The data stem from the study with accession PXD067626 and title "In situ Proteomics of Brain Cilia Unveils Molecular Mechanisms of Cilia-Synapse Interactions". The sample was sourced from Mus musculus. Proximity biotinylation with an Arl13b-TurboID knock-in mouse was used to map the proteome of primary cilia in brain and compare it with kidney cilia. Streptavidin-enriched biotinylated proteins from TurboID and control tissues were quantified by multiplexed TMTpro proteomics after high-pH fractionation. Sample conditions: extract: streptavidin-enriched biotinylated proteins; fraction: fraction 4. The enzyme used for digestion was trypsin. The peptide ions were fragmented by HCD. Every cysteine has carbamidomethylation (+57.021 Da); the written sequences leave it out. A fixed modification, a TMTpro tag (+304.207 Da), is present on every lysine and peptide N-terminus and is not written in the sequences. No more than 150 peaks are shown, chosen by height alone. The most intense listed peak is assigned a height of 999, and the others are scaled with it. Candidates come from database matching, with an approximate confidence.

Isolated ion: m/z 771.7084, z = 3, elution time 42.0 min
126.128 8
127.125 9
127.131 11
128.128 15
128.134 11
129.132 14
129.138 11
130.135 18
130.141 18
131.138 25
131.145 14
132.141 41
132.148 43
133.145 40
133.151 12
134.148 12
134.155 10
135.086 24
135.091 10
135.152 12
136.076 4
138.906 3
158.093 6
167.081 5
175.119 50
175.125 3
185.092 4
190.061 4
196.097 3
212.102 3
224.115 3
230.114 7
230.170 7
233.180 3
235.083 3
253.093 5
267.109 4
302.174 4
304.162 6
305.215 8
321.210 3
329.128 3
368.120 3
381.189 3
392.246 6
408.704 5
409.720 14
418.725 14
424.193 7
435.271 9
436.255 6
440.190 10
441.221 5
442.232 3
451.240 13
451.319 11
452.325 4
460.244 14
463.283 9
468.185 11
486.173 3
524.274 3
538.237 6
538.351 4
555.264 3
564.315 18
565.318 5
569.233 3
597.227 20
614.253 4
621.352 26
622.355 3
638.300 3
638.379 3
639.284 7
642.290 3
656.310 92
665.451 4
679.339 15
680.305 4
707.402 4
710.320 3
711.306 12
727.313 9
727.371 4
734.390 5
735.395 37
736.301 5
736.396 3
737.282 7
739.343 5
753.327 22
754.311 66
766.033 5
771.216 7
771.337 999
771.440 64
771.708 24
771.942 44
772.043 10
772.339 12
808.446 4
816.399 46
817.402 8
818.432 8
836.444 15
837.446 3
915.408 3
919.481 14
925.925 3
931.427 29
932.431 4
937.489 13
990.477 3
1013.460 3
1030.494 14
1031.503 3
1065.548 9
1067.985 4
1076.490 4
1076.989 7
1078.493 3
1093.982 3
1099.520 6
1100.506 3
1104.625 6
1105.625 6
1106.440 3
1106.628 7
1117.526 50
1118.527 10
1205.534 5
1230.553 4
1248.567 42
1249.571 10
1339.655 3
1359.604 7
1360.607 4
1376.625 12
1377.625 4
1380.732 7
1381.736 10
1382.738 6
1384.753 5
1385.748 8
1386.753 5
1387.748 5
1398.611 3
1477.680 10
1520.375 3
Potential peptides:
  SATGNTTQMSVDHDEFLR (prob. 0.99)
PTMs: only the fixed ones; Mass error: +0.3 ppm; Cleavages seen: 16 of 17; From protein: Neurofibromin (Nf1, Q04690); Residues: 635-652; Precursor neutral mass: 2312.103 Da; Order not fixed by the main ion series: T3-G4
Labelled peaks: 126.128: tag reporter | 127.125: tag reporter | 127.131: tag reporter | 128.128: tag reporter | 128.134: tag reporter | 129.132: tag reporter | 129.138: tag reporter | 130.135: tag reporter | 130.141: tag reporter | 131.138: tag reporter | 131.145: tag reporter | 132.141: tag reporter | 132.148: tag reporter | 133.145: tag reporter | 133.151: tag reporter | 134.148: tag reporter | 134.155: tag reporter | 135.152: tag reporter | 158.093: y1-NH3 | 175.119: y1 | 212.102: internal TQ-H2O | 230.114: internal TQ | 253.093: internal DH | 305.215: tag ion | 368.120: internal DHD | 392.246: b1 | 408.704: y6++ | 435.271: y3 | 463.283: b2 | 564.315: y4 | 565.318: y4 13C | 621.352: b4 | 622.355: b4 13C | 679.339: y5 | 680.305: y11-NH3++ | 707.402: a5 | 735.395: b5 | 736.396: b5 13C | 739.343: y12++ | 766.033: parent-NH3+++ | 771.708: parent+++ | 772.043: parent+++ 13C | 808.446: a6 | 816.399: y6 | 817.402: y6 13C | 818.432: b6-H2O | 836.444: b6 | 837.446: b6 13C | 919.481: b7-H2O | 925.925: y16++ | 931.427: y7 | 932.431: y7 13C | 937.489: b7 | 1013.460: b16++ | 1030.494: y8 | 1031.503: y8 13C | 1065.548: b8 | 1099.520: y9-H2O | 1100.506: y9-NH3 | 1117.526: y9 | 1118.527: y9 13C | 1230.553: y10-H2O | 1248.567: y10 | 1249.571: y10 13C | 1359.604: y11-NH3 | 1360.607: y11-NH3 13C | 1376.625: y11 | 1377.625: y11 13C | 1477.680: y12